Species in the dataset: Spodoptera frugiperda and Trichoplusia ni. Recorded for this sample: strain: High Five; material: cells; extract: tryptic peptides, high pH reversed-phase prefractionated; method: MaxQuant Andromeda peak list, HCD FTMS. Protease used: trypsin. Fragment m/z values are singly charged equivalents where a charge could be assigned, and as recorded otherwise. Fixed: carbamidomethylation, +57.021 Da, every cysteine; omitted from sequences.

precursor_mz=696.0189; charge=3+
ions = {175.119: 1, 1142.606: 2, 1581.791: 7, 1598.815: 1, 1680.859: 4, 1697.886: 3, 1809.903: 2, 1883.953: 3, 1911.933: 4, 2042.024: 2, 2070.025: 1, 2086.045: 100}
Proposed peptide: SATEVGGARDEQNFPRPVR
Est. probability: 0.60
Lower-ranked matches: anything else, 0.40
Ions assigned: 175.119 = y1 | 1142.606 = y9 | 1598.815 = y14 | 1697.886 = y15 | 1911.933 = b18 | 1581.791 = y14-NH3 | 1680.859 = y15-NH3 | 1809.903 = y16-NH3 | 2086.045 = precursor